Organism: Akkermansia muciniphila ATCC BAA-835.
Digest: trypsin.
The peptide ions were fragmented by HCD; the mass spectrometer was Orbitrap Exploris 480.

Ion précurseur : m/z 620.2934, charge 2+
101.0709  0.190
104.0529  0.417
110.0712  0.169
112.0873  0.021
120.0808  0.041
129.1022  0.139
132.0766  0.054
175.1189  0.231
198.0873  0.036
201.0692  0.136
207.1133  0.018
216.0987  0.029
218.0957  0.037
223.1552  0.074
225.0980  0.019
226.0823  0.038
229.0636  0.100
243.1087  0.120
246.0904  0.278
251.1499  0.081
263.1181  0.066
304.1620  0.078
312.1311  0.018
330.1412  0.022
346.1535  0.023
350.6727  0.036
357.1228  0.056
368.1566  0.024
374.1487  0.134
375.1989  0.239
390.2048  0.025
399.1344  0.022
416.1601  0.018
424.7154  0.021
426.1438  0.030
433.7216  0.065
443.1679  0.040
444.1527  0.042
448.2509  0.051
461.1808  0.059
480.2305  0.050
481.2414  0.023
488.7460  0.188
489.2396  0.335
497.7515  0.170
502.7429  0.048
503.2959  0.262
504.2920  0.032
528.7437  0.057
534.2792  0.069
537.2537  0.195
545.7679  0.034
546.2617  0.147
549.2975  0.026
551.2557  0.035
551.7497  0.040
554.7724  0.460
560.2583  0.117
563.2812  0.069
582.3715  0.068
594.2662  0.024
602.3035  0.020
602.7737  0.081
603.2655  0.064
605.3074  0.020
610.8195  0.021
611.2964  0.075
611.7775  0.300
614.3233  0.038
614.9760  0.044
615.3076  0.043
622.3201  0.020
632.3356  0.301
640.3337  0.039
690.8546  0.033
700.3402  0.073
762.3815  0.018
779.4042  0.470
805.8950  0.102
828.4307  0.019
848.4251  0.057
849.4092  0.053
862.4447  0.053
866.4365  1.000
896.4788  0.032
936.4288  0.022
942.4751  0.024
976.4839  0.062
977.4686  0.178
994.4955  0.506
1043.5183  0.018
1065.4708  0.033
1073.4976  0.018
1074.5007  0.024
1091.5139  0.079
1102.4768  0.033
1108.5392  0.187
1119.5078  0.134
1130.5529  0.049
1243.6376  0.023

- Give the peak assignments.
  175.12 is y1+ +R, 304.16 is y2+ +E, 375.20 is y3+ +A, 503.30 is y4+ +K, 632.34 is y5+ +E, 779.40 is y6+ +F, 390.20 is y6++, 866.44 is y7+ +S, 433.72 is y7++, 994.50 is y8+ +Q, 497.75 is y8++, 1108.54 is y9+ +N, 554.77 is y9++, 246.09 is b2+ +MN, 374.15 is b3+ +Q, 461.18 is b4+ +S, 936.43 is b8+, 1065.47 is b9+ +E, 614.32 is y5-H2O+, 615.31 is y5-NH3+, 762.38 is y6-NH3+, 848.43 is y7-H2O+, 849.41 is y7-NH3+, 424.72 is y7-H2O++, 976.48 is y8-H2O+, 977.47 is y8-NH3+, 488.75 is y8-H2O++, 489.24 is y8-NH3++, 1091.51 is y9-NH3+, 545.77 is y9-H2O++, 546.26 is y9-NH3++, 229.06 is b2-NH3+, 357.12 is b3-NH3+, 443.17 is b4-H2O+, 444.15 is b4-NH3+, 218.10 is a2+, 346.15 is a3+, 611.78 is precursor-NH3++, 198.09 is internal QS-H2O, 216.10 is internal QS, 243.11 is internal NQ, 312.13 is internal NQS-H2O, 330.14 is internal NQS, 101.07 is immonium Q, 104.05 is immonium M, 112.09 is immonium R-NH3, 120.08 is immonium F

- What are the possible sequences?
  MNQSFEKAER
Assignment confidence: 0.99
Lower-ranked matches: -

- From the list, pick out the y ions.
  y1, y2, y3, y4, y5, y6, y7, y8 and y9.

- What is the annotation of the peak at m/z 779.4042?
  The ion observed at m/z 779.4042 is y6+. It represents the last 6 residues (FEKAER), charge 1+.

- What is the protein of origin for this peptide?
  3-methyl-2-oxobutanoate hydroxymethyltransferase (panB, B2UME9), residues 1 to 10.

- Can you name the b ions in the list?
  b2, b3, b4, b8 and b9.